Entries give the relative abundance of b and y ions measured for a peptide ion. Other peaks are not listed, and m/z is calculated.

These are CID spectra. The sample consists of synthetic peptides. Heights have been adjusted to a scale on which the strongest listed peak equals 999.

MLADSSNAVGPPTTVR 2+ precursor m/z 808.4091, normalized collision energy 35
727.410 999 = y7
670.388 464 = y6
889.408 387 = b9
826.478 242 = y8
946.430 219 = b10
790.340 162 = b8
686.347 72 = y14++
1441.699 58 = b15
897.515 50 = y9
1098.590 49 = y11
1011.558 45 = y10
1185.622 45 = y12
1300.649 30 = y13
1241.583 25 = b13
742.889 24 = y15++
719.303 22 = b7
1371.686 19 = y14
431.196 18 = b4
573.336 18 = y5
375.235 18 = y3
518.228 16 = b5
605.260 11 = b6
650.828 11 = y13++
1043.483 10 = b11
1140.535 9 = b12
1342.631 9 = b14
316.169 9 = b3
476.283 7 = y4
274.187 5 = y2
245.132 4 = b2
593.315 3 = y12++
449.261 2 = y9++
413.743 1 = y8++
506.283 1 = y10++
1484.770 1 = y15

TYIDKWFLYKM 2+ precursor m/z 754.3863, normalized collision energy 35
622.331 999 = y9++
1230.619 972 = b9
701.369 817 = y5
1015.543 666 = y7
1130.570 664 = y8
1243.654 650 = y9
441.217 531 = y3
265.118 511 = b2
954.472 477 = b7
1067.556 463 = b8
278.153 401 = y2
807.404 334 = b6
554.301 327 = y4
378.202 290 = b3
887.448 282 = y6
621.324 232 = b5
493.229 219 = b4
534.282 192 = b8++
508.275 157 = y7++
444.228 129 = y6++
477.740 125 = b7++
351.188 58 = y5++
404.205 32 = b6++
311.166 30 = b5++
565.789 24 = y8++

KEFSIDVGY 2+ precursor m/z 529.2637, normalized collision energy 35
819.425 999 = b7
605.329 729 = b5
876.446 718 = b8
239.103 683 = y2
453.198 478 = y4
182.081 383 = y1
720.356 215 = b6
405.213 139 = b3
338.171 130 = y3
438.727 111 = b8++
653.314 94 = y6
492.245 76 = b4
566.282 61 = y5
800.383 52 = y7
410.216 29 = b7++
258.145 17 = b2
303.168 2 = b5++
246.626 2 = b4++
929.425 1 = y8

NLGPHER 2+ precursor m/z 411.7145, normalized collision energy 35
595.295 999 = y5
298.151 277 = y5++
228.134 255 = b2
538.273 253 = y4
354.693 218 = y6++
285.156 73 = b3
304.162 33 = y2
648.310 26 = b6
175.119 23 = y1
269.640 21 = y4++
519.267 19 = b5
441.220 17 = y3
708.379 5 = y6
382.208 4 = b4
260.137 2 = b5++

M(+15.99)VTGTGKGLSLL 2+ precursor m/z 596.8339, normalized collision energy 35
946.557 999 = y10
531.287 784 = b11++
845.509 539 = y9
861.450 501 = b9
247.111 477 = b2
948.482 391 = b10
687.440 324 = y7
348.159 295 = b3
474.745 183 = b10++
506.228 179 = b5
245.186 170 = y2
332.218 135 = y3
691.344 102 = b7
788.488 100 = y8
1061.566 99 = b11
502.324 73 = y5
630.419 61 = y6
445.302 59 = y4
405.180 53 = b4
431.229 31 = b9++
748.366 30 = b8
1045.625 26 = y11
473.782 24 = y10++
563.249 18 = b6
523.316 13 = y11++
344.224 7 = y7++

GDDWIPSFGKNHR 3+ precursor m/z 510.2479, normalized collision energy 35
471.749 999 = y8++
528.291 726 = y9++
678.844 723 = y11++
621.331 334 = y10++
587.246 193 = b5
474.162 170 = b4
379.706 103 = y6++
288.083 79 = b3
173.056 53 = b2
423.222 48 = y7++
758.406 30 = y6
175.119 20 = y1
426.221 17 = y3
845.438 13 = y7
736.357 12 = y12++
552.261 11 = b10++
684.299 11 = b6
609.283 10 = b11++
306.172 9 = y5++
213.614 7 = y3++
312.178 6 = y2
554.316 4 = y4
942.490 4 = y8
771.331 3 = b7
918.399 2 = b8

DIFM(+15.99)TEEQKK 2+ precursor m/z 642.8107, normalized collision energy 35
528.755 999 = y8++
762.399 377 = y6
585.297 358 = y9++
909.435 227 = y7
1056.503 193 = y8
532.309 160 = y4
403.266 93 = y3
661.352 90 = y5
229.118 79 = b2
376.187 78 = b3
455.221 72 = y7++
882.355 67 = b7
523.222 59 = b4
624.270 58 = b5
1010.414 47 = b8
331.179 42 = y5++
275.208 42 = y2
753.312 39 = b6
1138.509 25 = b9
381.703 5 = y6++
569.758 3 = b9++

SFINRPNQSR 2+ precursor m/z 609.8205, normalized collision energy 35
601.305 999 = y5
379.207 264 = y6++
618.336 84 = b5
957.490 81 = b8
1044.522 80 = b9
235.108 76 = b2
262.151 53 = y2
829.432 45 = b7
566.305 42 = y9++
504.252 33 = y4
436.228 32 = y7++
348.192 31 = b3
390.210 24 = y3
462.235 23 = b4
175.119 23 = y1
522.765 19 = b9++
715.389 15 = b6
871.449 15 = y7
301.156 14 = y5++
757.406 10 = y6
358.198 7 = b6++
984.533 6 = y8

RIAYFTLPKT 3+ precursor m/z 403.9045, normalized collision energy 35
345.213 999 = y3
433.250 502 = b7++
504.293 289 = b4
559.345 283 = y5
376.708 278 = b6++
458.297 188 = y4
280.176 144 = y5++
651.361 139 = b5
545.824 128 = b9++
752.409 100 = b6
353.710 97 = y6++
120.066 92 = y1
326.184 91 = b5++
341.230 63 = b3
229.652 47 = y4++
865.493 13 = b7
173.110 12 = y3++
706.413 8 = y6
248.160 8 = y2
481.777 8 = b8++
435.242 4 = y7++
270.192 4 = b2
252.650 2 = b4++
171.118 1 = b3++
962.546 1 = b8

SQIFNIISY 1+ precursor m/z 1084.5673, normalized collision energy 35
816.461 999 = b7
703.377 976 = b6
903.493 699 = b8
869.477 110 = y7
590.293 97 = b5
756.393 94 = y6
609.324 37 = y5
476.250 30 = b4
329.182 25 = b3
495.281 12 = y4
382.197 12 = y3

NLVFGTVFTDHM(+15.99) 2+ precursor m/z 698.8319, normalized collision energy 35
1070.461 999 = y9
666.255 410 = y5
923.393 392 = y8
327.203 377 = b3
1169.530 266 = y10
585.268 189 = y10++
519.187 122 = y4
616.309 112 = b11++
765.324 100 = y6
1231.611 95 = b11
228.134 87 = b2
474.271 82 = b4
866.371 81 = y7
731.409 65 = b7
878.477 55 = b8
632.340 50 = b6
641.810 42 = y11++
531.293 39 = b5
418.139 33 = y3
535.734 24 = y9++
979.525 23 = b9
303.112 17 = y2
1094.552 14 = b10
383.165 10 = y6++
462.200 1 = y8++

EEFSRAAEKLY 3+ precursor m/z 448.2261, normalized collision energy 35
469.259 999 = y8++
552.303 408 = y4
623.340 200 = y5
312.174 52 = y5++
694.377 49 = y6
347.692 49 = y6++
182.081 46 = y1
423.260 30 = y3
460.709 25 = b8++
276.655 12 = y4++
581.299 12 = b10++
259.092 11 = b2
295.165 10 = y2
396.188 5 = b7++
607.314 5 = y10++
325.151 2 = b5++
493.193 1 = b4
791.368 1 = b7
649.294 1 = b5
212.134 1 = y3++
920.411 1 = b8
850.478 1 = y7
1048.506 1 = b9

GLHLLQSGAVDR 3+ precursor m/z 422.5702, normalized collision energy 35
389.214 999 = y3
604.305 948 = y6
517.273 673 = y5
460.251 546 = y4
302.656 523 = y6++
366.685 406 = y7++
375.219 403 = b7++
331.703 392 = b6++
403.730 368 = b8++
439.248 365 = b9++
290.146 329 = y2
662.398 305 = b6
534.340 149 = b5
259.140 141 = y5++
488.782 111 = b10++
749.430 103 = b7
195.111 89 = y3++
230.629 77 = y4++
308.172 71 = b3
175.119 70 = y1
479.769 58 = y9++
877.489 47 = b9
806.452 41 = b8
546.296 39 = b11++
267.674 35 = b5++
732.363 28 = y7
171.113 27 = b2
548.299 21 = y10++
211.132 1 = b4++
845.448 1 = y8
976.557 1 = b10

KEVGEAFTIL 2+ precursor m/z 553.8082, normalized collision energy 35
488.261 999 = b9++
862.430 617 = b8
975.515 605 = b9
543.277 283 = b5
761.383 259 = b7
245.186 189 = y2
614.314 187 = b6
493.302 164 = y4
431.719 147 = b8++
357.213 103 = b3
346.234 86 = y3
750.403 79 = y7
564.339 68 = y5
849.472 39 = y8
414.235 25 = b4
258.145 15 = b2
693.382 8 = y6
381.195 4 = b7++
978.514 4 = y9